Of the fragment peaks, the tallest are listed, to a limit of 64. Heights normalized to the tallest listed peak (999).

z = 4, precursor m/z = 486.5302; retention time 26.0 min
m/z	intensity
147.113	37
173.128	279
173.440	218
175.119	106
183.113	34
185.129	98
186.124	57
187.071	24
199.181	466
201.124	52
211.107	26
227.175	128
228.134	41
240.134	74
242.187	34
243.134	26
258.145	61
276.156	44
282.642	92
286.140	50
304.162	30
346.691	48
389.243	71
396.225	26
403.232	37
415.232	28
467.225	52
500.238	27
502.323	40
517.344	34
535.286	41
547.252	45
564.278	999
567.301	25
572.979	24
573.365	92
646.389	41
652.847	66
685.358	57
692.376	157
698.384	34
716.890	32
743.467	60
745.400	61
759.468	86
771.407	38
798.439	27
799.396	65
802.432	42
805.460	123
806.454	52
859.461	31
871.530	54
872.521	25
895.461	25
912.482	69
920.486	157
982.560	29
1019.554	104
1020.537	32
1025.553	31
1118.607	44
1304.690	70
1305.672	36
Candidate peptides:
#1 IILNGKGEVVDIKPYER	99%
Molecular formula: C88H147N23O26; Error: +1.5 ppm; Organism: Clostridioides difficile; Observed mass: 1942.092 Da; Residues whose order the peaks leave open: G7-E8
Peak assignments: y1 175.119, y2 304.162, y3 467.225, y4 564.278, y4++ 282.642, y5 692.376, y5++ 346.691, y6 805.460, y6++ 403.232, y7 920.486, y8 1019.554, y9 1118.607, y11 1304.690, y11++ 652.847, y12++ 716.890, y13++ 745.400, y14++ 802.432, y14+++ 535.286, y15+++ 572.979, b2 227.175, y4-NH3 547.252, a2 199.181, GK internal 186.124, GE internal 187.071, LN internal 228.134, IK internal 242.187, GEV internal 286.140

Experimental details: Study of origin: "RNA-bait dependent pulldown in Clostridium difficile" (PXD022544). Sample: Clostridioides difficile 630. Recorded for this sample: strain: 630; material: cell lysate; extract: RNA-bait pull-down eluate (streptavidin beads). Digestion of the proteins employed trypsin. The fragmentation method was HCD, and the measurements were made on Orbitrap Fusion.